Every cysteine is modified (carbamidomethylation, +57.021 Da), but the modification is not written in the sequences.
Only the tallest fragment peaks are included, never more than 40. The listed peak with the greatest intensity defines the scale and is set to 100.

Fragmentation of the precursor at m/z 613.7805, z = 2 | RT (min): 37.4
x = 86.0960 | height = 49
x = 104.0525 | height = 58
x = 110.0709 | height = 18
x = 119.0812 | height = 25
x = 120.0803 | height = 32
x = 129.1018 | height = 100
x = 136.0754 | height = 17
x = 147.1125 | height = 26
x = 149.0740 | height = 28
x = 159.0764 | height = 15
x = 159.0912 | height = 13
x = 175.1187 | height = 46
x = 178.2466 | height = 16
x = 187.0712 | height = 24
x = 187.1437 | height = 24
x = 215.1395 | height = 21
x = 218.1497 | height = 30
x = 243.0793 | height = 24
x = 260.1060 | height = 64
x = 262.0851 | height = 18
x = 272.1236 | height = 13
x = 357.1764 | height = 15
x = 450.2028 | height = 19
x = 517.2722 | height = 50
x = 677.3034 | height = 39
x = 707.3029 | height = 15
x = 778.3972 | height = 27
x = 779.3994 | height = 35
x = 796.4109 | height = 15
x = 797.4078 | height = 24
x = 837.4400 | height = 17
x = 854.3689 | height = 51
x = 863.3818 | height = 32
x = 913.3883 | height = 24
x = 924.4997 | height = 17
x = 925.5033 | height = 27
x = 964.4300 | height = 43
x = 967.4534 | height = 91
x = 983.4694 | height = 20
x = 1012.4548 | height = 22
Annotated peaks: 86.10 is immonium L/I, 104.05 is immonium M, 120.08 is immonium F, 129.10 is y1-H2O, 147.11 is y1, 243.08 is b2-NH3, 260.11 is b2, 450.20 is y4, 707.30 is y6, 854.37 is y7, 967.45 is y8
Likeliest peptide: MQIFEQMGDK - 99%
Calculated monoisotopic mass: 1225.5471 Da | Error: -0.6 ppm | Share of listed intensity explained: 42% | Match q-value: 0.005

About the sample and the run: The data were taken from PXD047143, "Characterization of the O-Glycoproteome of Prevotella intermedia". The sample under study is from Prevotella intermedia ATCC 25611 = DSM 20706. Sample details: strain: ATCC 25611. Proteolysis: trypsin. Acquired on Orbitrap Fusion Lumos.